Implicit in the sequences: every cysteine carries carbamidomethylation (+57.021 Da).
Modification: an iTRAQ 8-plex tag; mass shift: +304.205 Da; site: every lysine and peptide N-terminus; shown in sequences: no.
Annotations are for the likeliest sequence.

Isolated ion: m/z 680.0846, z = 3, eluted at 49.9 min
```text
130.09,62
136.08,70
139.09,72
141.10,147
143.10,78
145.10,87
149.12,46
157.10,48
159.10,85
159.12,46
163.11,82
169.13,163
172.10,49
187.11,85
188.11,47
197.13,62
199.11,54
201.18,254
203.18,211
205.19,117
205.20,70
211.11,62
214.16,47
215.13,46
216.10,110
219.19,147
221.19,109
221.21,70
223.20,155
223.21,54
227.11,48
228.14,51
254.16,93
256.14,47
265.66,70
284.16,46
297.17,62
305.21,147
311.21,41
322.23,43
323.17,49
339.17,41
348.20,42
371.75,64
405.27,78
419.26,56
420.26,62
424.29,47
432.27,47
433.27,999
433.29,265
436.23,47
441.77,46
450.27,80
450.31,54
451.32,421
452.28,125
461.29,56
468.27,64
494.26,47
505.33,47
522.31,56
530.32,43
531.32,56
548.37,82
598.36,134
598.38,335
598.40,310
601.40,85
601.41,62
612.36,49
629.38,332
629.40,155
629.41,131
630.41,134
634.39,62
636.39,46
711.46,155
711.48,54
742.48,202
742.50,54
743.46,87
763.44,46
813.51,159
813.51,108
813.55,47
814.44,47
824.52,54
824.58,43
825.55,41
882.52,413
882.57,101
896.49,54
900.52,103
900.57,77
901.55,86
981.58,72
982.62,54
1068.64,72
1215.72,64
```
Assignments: 451.32 = y1+ | 598.38 = y2+ | 711.48 = y3+ | 433.27 = b1+ | 530.32 = b2+ | 629.40 = b3+ | 742.48 = b4+ | 813.51 = b5+ | 612.36 = b3-NH3+ | 882.52 = b6-H2O+ | 1068.64 = b8-H2O+ | 405.27 = a1+ | 601.40 = a3+
Best hit: QPVIASVSQLIFK
Confidence: 99%
Modified residues: only the fixed ones
Elemental formula: C81[13C]14H160N22[15N]2O24
Theoretical neutral mass: 2037.2448 Da
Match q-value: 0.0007
From protein: Enoyl-[acyl-carrier-protein] reductase, mitochondrial (MECR, A0ABI8A2T1)
Organism: Felis catus
Precursor neutral mass: 2037.232 Da

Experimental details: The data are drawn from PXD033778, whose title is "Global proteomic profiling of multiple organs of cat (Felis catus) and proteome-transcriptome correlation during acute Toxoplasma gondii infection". organism=Felis catus. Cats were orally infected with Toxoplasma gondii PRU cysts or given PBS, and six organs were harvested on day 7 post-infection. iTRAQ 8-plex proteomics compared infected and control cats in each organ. The sample: time: 7 days post-infection. Proteolytic enzyme: trypsin. The peptides were measured on TripleTOF 5600.